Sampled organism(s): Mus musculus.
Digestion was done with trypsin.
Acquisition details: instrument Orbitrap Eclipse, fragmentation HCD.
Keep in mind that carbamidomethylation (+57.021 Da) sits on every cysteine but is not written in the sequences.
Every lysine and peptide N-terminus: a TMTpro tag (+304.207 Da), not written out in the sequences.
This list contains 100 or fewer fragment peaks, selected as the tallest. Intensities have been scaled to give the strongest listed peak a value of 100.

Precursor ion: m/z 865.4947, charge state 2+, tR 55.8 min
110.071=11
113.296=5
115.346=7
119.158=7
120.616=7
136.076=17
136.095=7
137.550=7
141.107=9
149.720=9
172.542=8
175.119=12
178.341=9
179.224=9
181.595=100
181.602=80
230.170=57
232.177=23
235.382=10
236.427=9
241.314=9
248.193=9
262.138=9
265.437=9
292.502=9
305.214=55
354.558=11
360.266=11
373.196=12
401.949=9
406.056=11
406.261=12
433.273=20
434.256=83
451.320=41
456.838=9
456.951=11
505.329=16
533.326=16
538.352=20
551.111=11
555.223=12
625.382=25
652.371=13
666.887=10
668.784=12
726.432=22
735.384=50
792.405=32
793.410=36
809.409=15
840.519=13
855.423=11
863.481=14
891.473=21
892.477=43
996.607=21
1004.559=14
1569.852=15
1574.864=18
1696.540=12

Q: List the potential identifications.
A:
1. EVSDGVLTSSK: 99%

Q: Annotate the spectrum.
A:
mz,ion
434.256,b1
305.214,tag ion
735.384,b4
451.320,y1
792.405,b5
625.382,y3
726.432,y4
891.473,b6
538.352,y2
505.329,a2
533.326,b2
863.481,a6
1004.559,b7
406.261,a1

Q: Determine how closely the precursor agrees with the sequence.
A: Error in ppm: -0.4 (calculated m/z 865.4950).